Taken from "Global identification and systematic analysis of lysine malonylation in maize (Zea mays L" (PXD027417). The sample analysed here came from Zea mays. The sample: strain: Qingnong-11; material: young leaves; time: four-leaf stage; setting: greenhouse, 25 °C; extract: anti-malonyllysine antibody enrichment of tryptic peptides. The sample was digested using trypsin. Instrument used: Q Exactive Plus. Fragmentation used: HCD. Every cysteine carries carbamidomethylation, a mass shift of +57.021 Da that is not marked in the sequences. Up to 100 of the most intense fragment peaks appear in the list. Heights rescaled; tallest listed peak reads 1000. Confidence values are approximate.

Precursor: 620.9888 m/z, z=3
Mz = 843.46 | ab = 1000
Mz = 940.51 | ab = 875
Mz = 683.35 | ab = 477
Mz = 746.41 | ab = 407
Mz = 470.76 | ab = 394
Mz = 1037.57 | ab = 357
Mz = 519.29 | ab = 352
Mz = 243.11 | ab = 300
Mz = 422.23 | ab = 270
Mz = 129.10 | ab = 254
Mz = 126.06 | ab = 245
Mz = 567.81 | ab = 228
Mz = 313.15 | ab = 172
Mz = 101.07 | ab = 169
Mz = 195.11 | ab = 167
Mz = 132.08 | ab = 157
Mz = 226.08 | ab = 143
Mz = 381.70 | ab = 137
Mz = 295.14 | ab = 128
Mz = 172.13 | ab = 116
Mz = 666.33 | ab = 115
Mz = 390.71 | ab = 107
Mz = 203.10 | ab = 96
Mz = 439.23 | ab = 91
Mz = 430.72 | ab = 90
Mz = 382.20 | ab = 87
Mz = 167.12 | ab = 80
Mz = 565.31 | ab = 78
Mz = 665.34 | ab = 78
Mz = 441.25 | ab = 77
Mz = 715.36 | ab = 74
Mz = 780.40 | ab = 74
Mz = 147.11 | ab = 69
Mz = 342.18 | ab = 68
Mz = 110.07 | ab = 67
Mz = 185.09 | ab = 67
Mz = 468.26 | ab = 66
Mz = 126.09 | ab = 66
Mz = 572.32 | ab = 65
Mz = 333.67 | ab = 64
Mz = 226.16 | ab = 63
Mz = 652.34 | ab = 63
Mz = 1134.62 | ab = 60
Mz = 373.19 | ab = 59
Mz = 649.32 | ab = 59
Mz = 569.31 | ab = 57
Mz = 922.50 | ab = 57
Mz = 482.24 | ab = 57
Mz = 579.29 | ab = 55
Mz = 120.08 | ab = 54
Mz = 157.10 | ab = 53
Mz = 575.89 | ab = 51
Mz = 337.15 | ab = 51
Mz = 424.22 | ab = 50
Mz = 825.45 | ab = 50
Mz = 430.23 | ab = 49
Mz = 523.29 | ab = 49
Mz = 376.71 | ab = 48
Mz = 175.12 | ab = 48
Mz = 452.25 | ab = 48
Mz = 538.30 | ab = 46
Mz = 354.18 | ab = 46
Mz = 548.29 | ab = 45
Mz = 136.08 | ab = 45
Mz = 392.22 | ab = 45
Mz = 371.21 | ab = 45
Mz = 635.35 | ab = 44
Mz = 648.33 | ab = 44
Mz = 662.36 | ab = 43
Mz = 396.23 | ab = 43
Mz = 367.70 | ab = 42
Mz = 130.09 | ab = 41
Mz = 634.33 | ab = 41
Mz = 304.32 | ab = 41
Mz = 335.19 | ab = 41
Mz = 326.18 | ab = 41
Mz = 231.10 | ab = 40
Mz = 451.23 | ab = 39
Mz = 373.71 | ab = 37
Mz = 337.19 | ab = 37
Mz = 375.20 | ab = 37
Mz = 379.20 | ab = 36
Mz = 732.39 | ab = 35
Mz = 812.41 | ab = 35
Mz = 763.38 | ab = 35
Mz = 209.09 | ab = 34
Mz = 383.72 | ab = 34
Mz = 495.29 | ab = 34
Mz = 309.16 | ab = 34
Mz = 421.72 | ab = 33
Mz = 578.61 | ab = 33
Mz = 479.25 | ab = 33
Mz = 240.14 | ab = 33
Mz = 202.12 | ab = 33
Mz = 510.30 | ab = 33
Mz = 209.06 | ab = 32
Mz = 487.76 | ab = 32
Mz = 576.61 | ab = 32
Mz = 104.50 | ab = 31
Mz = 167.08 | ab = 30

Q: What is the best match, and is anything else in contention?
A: NQKPSQPPPPPSK(mal)ASSK
Match probability: 0.90

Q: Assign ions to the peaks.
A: 101.07: immonium Q | 129.10: y1-H2O | 130.09: y1-NH3 | 147.11: y1 | 226.08: b2-NH3 | 243.11: b2 | 295.14: PSQ-H2O internal | 313.15: PSQ internal | 333.67: b6-NH3 2+ | 342.18: b6 2+ | 354.18: b3-NH3 | 371.21: b3 | 379.20: PPPS internal | 381.70: b7-H2O 2+ | 382.20: b7-NH3 2+ | 390.71: b7 2+ | 392.22: y4 | 430.23: b8-H2O 2+ | 430.72: b8-NH3 2+ | 439.23: b8 2+ | 441.25: QKPS internal | 451.23: b4-NH3 | 468.26: b4 | 479.25: b9-NH3 2+ | 487.76: b9 2+ | 665.34: b6-H2O | 666.33: b6-NH3 | 683.35: b6 | 763.38: b7-NH3 | 780.40: b7

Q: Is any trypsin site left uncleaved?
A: No missed cleavages.

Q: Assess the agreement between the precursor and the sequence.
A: Calc. m/z 620.9865, error +3.7 ppm.